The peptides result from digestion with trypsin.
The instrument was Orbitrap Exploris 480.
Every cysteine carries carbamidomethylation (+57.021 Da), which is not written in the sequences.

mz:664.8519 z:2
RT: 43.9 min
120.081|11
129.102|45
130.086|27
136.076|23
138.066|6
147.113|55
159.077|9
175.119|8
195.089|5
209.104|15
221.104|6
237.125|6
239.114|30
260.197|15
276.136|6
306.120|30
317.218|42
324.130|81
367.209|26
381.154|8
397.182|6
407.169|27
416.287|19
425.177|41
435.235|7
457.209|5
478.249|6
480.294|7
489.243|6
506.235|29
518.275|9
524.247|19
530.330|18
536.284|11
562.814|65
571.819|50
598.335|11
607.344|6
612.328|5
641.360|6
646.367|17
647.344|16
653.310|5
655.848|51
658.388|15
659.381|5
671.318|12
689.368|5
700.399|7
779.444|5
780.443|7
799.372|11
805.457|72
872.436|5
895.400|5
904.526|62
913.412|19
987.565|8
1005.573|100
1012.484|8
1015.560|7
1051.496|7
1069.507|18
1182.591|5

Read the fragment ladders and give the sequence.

The precursor has m/z 664.8519 and charge 2+, which gives a neutral mass of 1327.689 Da.

y series | from C-terminus | start H2O + H+ (19.018):
y1 147.113: +128.095 = K
y2 260.197: +113.084 = L/I
y3 317.218: +57.021 = G
y4 416.287: +99.069 = V
y5 530.330: +114.043 = N
y6 658.388: +128.058 = Q
y7 805.457: +147.069 = F
y8 904.526: +99.069 = V
y9 1005.573: +101.047 = T
Remaining mass between the last y ion and MH+: 323.12 = a gap that could be H + W

b-ion series, N-terminus onward, starting at 1.007 (a proton):
b? 324.130: +323.123 = a gap that could be H + W
b? 425.177: +101.047 = T
b? 524.247: +99.070 = V
b? 671.318: +147.071 = F
b? 799.372: +128.054 = Q
b? 913.412: +114.040 = N
b? 1012.484: +99.072 = V
b? 1069.507: +57.023 = G
b? 1182.591: +113.084 = L/I
Subtracting water and the last b ion from MH+: 128.09 = K

So far the sequence reads [gap 323.123]TVFQNVGLK, with masses in place of the unread parts. Any L could be I.

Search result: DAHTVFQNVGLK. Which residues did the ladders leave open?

323.123 Da is DAH, whose residues add up to 323.123.
The whole peptide comes to 1327.688 Da, against 1327.689 measured.

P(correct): 99%
Identified fragments: {"immonium F": 120.08, "y1-18": 129.10, "y1-17": 130.09, "y1": 147.11, "a2": 159.08, "internal AH": 209.10, "internal HT-18": 221.10, "internal HT": 239.11, "y2": 260.20, "internal FQ": 276.14, "b3-18": 306.12, "y3": 317.22, "b3": 324.13, "a4": 397.18, "b4-18": 407.17, "y4": 416.29, "b4": 425.18, "b8^2": 457.21, "internal VFQN": 489.24, "b5-18": 506.24, "b5": 524.25, "y5": 530.33, "y10-18^2": 562.81, "y10^2": 571.82, "y11-18^2": 598.34, "y11^2": 607.34, "y6-17": 641.36, "b6-18": 653.31, "parent-18^2": 655.85, "y6": 658.39, "b6": 671.32, "b7": 799.37, "y7": 805.46, "b8-18": 895.40, "y8": 904.53, "b8": 913.41, "y9-18": 987.57, "y9": 1005.57, "b9": 1012.48, "b10-18": 1051.50, "b10": 1069.51, "b11": 1182.59}